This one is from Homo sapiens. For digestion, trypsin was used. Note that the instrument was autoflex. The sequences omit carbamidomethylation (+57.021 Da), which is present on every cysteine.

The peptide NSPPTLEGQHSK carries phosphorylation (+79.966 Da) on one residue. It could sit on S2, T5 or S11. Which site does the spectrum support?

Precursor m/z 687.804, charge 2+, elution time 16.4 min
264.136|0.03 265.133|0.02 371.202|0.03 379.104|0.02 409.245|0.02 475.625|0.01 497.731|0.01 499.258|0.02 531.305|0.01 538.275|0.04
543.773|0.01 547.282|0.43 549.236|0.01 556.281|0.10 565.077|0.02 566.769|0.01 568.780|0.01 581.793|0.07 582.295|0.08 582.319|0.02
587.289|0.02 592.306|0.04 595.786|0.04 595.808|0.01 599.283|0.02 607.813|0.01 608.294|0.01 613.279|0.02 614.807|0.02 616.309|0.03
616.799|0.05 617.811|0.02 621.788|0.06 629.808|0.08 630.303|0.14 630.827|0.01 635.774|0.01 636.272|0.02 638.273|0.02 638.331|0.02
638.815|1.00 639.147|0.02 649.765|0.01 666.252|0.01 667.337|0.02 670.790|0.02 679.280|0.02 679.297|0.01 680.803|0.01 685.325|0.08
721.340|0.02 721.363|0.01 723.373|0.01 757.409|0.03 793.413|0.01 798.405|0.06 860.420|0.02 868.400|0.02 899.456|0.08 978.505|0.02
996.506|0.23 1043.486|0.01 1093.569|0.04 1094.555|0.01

It is on S2, making the peptide NS(ph)PPTLEGQHSK. Compatible with y10(2+) at 547.282, y8 at 899.456 and y9 at 996.506: S2. Not compatible: T5. S2, not S11, is consistent with y10(2+) at 547.282, y5 at 556.281 and y9 at 996.506.

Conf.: 0.99
Marked peaks: 371.202 y3 +HSK | 499.258 y4 +Q | 556.281 y5 +G | 685.325 y6 +E | 798.405 y7 +L | 899.456 y8 +T | 996.506 y9 +P | 1093.569 y10 +P | 547.282 y10(2+) | 379.104 b3 +NS(ph)P | 538.275 y5-H2O | 978.505 y9-H2O | 581.793 y11-H3PO4(2+) | 592.306 b6-H3PO4 | 721.340 b7-H3PO4 | 1043.486 b10-H3PO4 | 638.815 p-H3PO4(2+) | 679.297 p-NH3(2+) | 409.245 internal PPTL | 582.295 y11-H3PO4(2+) iso1